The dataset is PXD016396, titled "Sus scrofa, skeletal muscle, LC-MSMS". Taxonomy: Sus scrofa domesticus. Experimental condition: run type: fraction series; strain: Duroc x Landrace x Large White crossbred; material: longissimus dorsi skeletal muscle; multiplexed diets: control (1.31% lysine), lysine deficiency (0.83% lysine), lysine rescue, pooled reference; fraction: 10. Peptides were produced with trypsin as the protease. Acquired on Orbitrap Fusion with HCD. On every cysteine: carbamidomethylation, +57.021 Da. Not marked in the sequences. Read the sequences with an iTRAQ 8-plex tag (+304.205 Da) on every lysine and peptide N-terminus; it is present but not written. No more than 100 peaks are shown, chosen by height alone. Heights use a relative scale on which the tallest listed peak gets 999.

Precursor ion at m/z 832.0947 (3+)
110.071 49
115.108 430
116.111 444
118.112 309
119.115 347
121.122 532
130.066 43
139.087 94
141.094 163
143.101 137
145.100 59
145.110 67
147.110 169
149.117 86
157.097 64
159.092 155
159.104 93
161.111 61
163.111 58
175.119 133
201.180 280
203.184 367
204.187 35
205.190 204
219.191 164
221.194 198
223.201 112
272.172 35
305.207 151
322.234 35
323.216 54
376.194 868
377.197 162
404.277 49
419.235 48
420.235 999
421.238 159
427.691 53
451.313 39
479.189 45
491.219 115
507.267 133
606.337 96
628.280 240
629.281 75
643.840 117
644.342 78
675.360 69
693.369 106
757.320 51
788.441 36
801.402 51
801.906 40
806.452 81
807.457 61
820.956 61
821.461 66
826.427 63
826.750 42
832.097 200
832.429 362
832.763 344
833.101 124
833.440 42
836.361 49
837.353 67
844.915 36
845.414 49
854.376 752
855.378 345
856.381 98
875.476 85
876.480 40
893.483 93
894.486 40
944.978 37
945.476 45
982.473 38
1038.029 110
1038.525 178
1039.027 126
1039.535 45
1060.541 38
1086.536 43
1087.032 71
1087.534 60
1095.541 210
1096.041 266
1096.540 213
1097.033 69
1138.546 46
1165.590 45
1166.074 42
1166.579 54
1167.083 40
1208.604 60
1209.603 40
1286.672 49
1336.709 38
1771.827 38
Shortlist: {"N(+0.98)SVSLSWEKPEHDGGSR": 0.99}
Modifications: deamidation on N1
Elemental formula: C93[13C]14H168N30[15N]2O36
Mass error: -3.5 ppm
Cleavages seen: 13 of 16
Matched peaks: y1 175.119; y4 376.194; y5 491.219; y6 628.280; y7 757.320; y8 854.376; y8(2+) 427.691; y9 1286.672; y9(2+) 643.840; y11(2+) 801.402; y12(2+) 844.915; y14(2+) 944.978; y16(2+) 1038.029; b1 420.235; b2 507.267; b3 606.337; b4 693.369; b5 806.452; b6 893.483; b8 1208.604; b9(2+) 820.956; y8-H2O 836.361; y8-NH3 837.353; b4-H2O 675.360; b5-H2O 788.441; b6-H2O 875.476; precursor-NH3(3+) 826.427; precursor(3+) 832.097; internal PEHD 479.189; immonium H 110.071; immonium W 159.092; reporter ion 115.108; reporter ion 116.111; reporter ion 118.112; reporter ion 119.115; reporter ion 121.122; y4 isotope 377.197; b1 isotope 421.238; y6 isotope 629.281; y9(2+) isotope 644.342; y11(2+) isotope 801.906; b5 isotope 807.457; b9(2+) isotope 821.461; precursor(3+) isotope 832.429; precursor(3+) 2nd isotope 832.763; precursor(3+) 3rd isotope 833.101; y12(2+) isotope 845.414; y8 isotope 855.378; y8 2nd isotope 856.381; b6-H2O isotope 876.480; b6 isotope 894.486; y14(2+) isotope 945.476; y16(2+) isotope 1038.525; y16(2+) 2nd isotope 1039.027; y16(2+) 3rd isotope 1039.535; b8 isotope 1209.603